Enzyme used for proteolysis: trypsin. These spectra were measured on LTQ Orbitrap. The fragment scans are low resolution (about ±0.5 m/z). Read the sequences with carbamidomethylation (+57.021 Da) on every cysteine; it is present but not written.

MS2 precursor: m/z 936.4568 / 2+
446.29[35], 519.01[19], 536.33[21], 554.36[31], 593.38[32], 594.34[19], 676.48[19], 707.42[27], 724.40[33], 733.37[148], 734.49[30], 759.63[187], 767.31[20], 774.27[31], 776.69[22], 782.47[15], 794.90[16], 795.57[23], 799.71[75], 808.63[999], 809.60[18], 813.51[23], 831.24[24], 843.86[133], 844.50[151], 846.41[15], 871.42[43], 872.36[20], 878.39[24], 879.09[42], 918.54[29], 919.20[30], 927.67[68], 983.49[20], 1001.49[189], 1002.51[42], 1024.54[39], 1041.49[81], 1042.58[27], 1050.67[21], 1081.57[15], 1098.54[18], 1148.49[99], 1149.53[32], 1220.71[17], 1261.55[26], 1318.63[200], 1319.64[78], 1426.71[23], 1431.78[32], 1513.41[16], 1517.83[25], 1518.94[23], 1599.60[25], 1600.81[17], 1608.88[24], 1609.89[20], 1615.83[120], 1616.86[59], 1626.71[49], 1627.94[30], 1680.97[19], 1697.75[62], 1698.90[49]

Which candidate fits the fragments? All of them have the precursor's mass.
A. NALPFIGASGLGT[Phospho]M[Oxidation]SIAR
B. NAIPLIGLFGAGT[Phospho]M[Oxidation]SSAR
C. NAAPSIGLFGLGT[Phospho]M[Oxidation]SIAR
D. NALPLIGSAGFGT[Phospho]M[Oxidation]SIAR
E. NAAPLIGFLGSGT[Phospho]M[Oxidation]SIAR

NAAPSIGLFGLGT[Phospho]M[Oxidation]SIAR, option C.

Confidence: good, 90%
Other contenders: NAAPSIGLFGLGTM[Oxidation]S[Phospho]IAR, speculative, 10%
Peak assignments for the first candidate: {"y_4": 446.29, "b_6-H2O": 536.33, "b_6": 554.36, "y_6-H3PO4": 676.48, "b_8-NH3": 707.42, "b_8": 724.40, "y_7-H3PO4": 733.37, "y_7-H3PO4 13C": 734.49, "y_15-H3PO4++": 759.63, "y_6": 774.27, "y_15++": 808.63, "y_7": 831.24, "y_16++": 843.86, "y_8-H3PO4": 846.41, "b_9": 871.42, "b_9 13C": 872.36, "y_9-H2O": 983.49, "y_9": 1001.49, "y_9 13C": 1002.51, "b_11-NH3": 1024.54, "b_11": 1041.49, "b_11 13C": 1042.58, "y_10-H3PO4": 1050.67, "b_12-NH3": 1081.57, "b_12": 1098.54, "y_10": 1148.49, "y_10 13C": 1149.53, "y_12-H3PO4": 1220.71, "y_12": 1318.63, "y_12 13C": 1319.64, "b_14": 1426.71, "y_13": 1431.78, "y_15-H3PO4": 1517.83, "y_15-H3PO4 13C": 1518.94, "b_16-H2O": 1608.88, "y_15": 1615.83, "y_15 13C": 1616.86, "b_16": 1626.71, "b_17": 1697.75, "b_17 13C": 1698.90}